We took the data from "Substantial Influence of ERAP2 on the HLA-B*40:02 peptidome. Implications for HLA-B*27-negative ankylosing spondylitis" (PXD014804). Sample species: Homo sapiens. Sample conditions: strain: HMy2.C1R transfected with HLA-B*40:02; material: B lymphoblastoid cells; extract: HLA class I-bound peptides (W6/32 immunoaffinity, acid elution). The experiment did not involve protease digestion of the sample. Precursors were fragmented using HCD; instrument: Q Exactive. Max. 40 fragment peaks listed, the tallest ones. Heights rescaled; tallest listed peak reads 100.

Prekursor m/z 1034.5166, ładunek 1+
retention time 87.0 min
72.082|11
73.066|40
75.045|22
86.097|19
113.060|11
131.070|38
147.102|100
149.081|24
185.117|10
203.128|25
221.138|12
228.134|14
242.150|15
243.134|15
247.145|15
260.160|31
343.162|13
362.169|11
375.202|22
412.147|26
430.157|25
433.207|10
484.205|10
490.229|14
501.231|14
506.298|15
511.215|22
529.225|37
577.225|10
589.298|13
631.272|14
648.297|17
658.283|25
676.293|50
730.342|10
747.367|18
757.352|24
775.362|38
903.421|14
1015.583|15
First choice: GEGADVFVQI (confidence 0.99)
Calculated mass: 1033.5080 Da | Share of listed intensity explained: 53% | Bond coverage: 5 of 9 | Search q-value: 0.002 | Protein: Transmembrane and coiled-coil domain-containing protein 4 (TMCO4, Q5TGY1) | Observed mass: 1033.509 Da | Stretches of unproven order: G1-D5
Peaks accounted for: 72.082 imm(V); 86.097 imm(L/I); 242.150 y2-H2O; 260.160 y2; 343.162 int. GADV; 362.169 int. DVF; 375.202 int. FVQ; 412.147 b5-H2O; 430.157 b5; 433.207 int. ADVF; 501.231 a6; 506.298 y4; 511.215 b6-H2O; 529.225 b6; 648.297 a7; 658.283 b7-H2O; 676.293 b7; 747.367 a8; 757.352 b8-H2O; 775.362 b8; 903.421 b9